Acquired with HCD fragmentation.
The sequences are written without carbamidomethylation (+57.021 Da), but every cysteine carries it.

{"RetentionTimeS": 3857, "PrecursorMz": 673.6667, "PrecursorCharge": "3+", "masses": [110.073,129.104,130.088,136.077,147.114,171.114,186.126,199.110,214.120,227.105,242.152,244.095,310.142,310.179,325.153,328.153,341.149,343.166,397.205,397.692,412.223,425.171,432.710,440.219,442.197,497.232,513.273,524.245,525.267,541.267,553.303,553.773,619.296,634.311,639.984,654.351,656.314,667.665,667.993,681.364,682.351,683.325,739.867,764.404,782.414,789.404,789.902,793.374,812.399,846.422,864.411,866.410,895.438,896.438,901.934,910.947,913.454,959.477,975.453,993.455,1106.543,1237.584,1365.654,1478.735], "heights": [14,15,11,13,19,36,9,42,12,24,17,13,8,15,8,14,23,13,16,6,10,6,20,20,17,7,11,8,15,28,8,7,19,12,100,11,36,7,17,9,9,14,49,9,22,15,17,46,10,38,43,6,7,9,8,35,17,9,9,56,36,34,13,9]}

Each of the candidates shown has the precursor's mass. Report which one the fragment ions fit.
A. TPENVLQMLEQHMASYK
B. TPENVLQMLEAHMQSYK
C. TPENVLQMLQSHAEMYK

Candidate B, TPENVLQMLEAHMQSYK.

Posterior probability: 99%
Interpreted peaks:
639.984,y16³⁺
993.455,y8
739.867,y12²⁺
793.374,y6
864.411,y7
199.110,b2
846.422,y14²⁺
656.314,y5
1106.543,y9
171.114,a2
910.947,y15²⁺
1237.584,y10
541.267,b5
227.105,int(PE)
341.149,int(PEN)
782.414,b7
440.219,int(PENV)
432.710,y7²⁺
147.114,y1
619.296,y10²⁺
913.454,b8
242.152,int(LQ)
667.993,precursor-NH3³⁺
789.902,y13²⁺ iso1
442.197,b4
129.104,y1-H2O
789.404,y13²⁺
525.267,y4
310.179,y2
683.325,y11²⁺
328.153,b3
110.073,imm(H)
244.095,int(EN)
1365.654,y11
136.077,imm(Y)
343.166,int(ENV)
214.120,int(NV)
513.273,a5
130.088,y1-NH3
654.351,b6
186.126,int(NV-CO)
1478.735,y12
681.364,int(PENVLQ)
975.453,y8-H2O
764.404,b7-H2O
682.351,b12²⁺
959.477,y16²⁺
325.153,int(ENV-H2O)
524.245,b5-NH3
553.303,int(PENVL)
310.142,b3-H2O
901.934,y15-H2O²⁺
497.232,y8²⁺
895.438,b8-H2O
553.773,y9²⁺
667.665,precursor-H2O³⁺
425.171,b4-NH3